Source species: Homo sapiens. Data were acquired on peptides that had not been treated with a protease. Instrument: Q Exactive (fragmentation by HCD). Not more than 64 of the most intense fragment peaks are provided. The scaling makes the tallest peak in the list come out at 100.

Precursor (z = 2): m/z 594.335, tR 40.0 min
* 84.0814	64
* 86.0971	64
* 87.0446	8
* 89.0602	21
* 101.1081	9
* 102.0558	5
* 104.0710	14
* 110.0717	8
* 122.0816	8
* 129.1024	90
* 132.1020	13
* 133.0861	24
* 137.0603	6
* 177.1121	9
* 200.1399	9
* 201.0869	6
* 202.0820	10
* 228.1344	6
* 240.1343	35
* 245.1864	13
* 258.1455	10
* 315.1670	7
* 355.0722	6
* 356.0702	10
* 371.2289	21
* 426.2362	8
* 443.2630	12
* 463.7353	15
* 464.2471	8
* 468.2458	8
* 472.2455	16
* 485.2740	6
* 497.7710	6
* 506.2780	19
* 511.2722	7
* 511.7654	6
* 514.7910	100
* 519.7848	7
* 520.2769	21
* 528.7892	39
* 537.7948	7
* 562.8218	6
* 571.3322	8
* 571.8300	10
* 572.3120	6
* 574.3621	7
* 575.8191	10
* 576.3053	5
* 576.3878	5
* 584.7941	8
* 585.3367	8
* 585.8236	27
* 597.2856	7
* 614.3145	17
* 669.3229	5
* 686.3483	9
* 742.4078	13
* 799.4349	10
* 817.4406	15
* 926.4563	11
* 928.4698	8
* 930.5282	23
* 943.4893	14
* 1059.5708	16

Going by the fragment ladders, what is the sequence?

Precursor m/z = 594.335, charge = 2+, neutral mass = 1186.655 Da.

Stepping through the y ions from the C-terminus, beginning from water plus a proton (19.018):
y1 132.1020: +113.0842 = L/I
y2 245.1864: +113.0844 = L/I
y 574.3621: +329.1757 = a gap (residues unknown)
y 817.4406: +243.0785 = a gap that fits D + Q, or E + N (order open)
y 930.5282: +113.0876 = L/I
y 1059.5708: +129.0426 = E
The gap from the last y ion to the whole peptide (MH+) is 128.09, which corresponds to K

Take a proton (1.007) as the start and read the b series from the N-terminus:
b2 258.1455: +257.1382 = a gap that fits E + K, or R + T (order open)
b3 371.2289: +113.0834 = L/I
b4 485.2740: +114.0451 = N
b5 614.3145: +129.0405 = E
b6 742.4078: +128.0933 = K
b8 943.4893: +201.0815 = a gap that fits N + S (order open)
From the last b ion up to MH+ less water: 226.16 = possibly L/I + L/I

Together the steps give KELNEK[201.0815 Da]LL, with each open stretch written as its mass. L = Leu or Ile.

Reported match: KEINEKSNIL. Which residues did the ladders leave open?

201.0815 = SN (calculated 201.075)
Peptide mass: 1186.656 Da (calculated).

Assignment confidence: very high, 99%
Assignments: 132.1020 = y1, 245.1864 = y2, 574.3621 = y5, 817.4406 = y7, 930.5282 = y8, 1059.5708 = y9, 258.1455 = b2, 371.2289 = b3, 485.2740 = b4, 614.3145 = b5, 742.4078 = b6, 943.4893 = b8, 472.2455 = b8++, 528.7892 = b9++, 799.4349 = y7-H2O, 240.1343 = b2-H2O, 468.2458 = b4-NH3, 597.2856 = b5-NH3, 926.4563 = b8-NH3, 463.7353 = b8-NH3++, 519.7848 = b9-H2O++, 520.2769 = b9-NH3++, 101.1081 = a1, 585.3367 = parent-H2O++, 585.8236 = parent-NH3++, 200.1399 = int IN-CO, 202.0820 = int SN, 228.1344 = int IN, 315.1670 = int SNI, 443.2630 = int KSNI, 84.0814 = imm K-NH3, 86.0971 = imm L/I, 102.0558 = imm E